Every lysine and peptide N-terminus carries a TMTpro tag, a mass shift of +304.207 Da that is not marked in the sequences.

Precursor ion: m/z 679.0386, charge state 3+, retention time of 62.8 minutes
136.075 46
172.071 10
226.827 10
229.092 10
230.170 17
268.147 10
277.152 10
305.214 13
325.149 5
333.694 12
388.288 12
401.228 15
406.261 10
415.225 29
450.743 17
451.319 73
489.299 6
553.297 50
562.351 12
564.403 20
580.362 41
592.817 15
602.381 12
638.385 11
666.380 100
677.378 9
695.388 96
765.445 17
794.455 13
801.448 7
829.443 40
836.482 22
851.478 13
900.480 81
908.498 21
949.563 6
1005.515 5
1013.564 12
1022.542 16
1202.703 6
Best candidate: TM[Oxidation]LYAINGGVDEK (prob. 99%)
Molecular formula: C77[13C]14H149N17[15N]4O28S; Theoretical neutral mass: 2034.0953 Da; Share of listed intensity explained: 82%; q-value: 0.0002; Precursor neutral mass: 2034.094 Da
Peak annotations:
| m/z | ion |
|---|---|
| 666.38 | b3 |
| 695.39 | y3 |
| 900.48 | b5 |
| 451.32 | y1 |
| 553.30 | b2 |
| 136.08 | imm Y |
| 580.36 | y2 |
| 829.44 | b4 |
| 836.48 | b5-CH4SO |
| 908.50 | y6 |
| 765.45 | b4-CH4SO |
| 1022.54 | y7 |
| 851.48 | y5 |
| 794.46 | y4 |
| 305.21 | intact tag |
| 1013.56 | b6 |
| 602.38 | b3-CH4SO |
| 562.35 | y2-H2O |
| 638.39 | a3 |
| 406.26 | b1 |
| 229.09 | int NGG |
| 172.07 | int NG |
| 277.15 | int LY |
| 677.38 | y3-H2O |
| 801.45 | a4 |
| 949.56 | b6-CH4SO |
| 489.30 | b2-CH4SO |
| 1005.52 | y7-NH3 |

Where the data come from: Digest: trypsin. Data were collected on Orbitrap Fusion Lumos.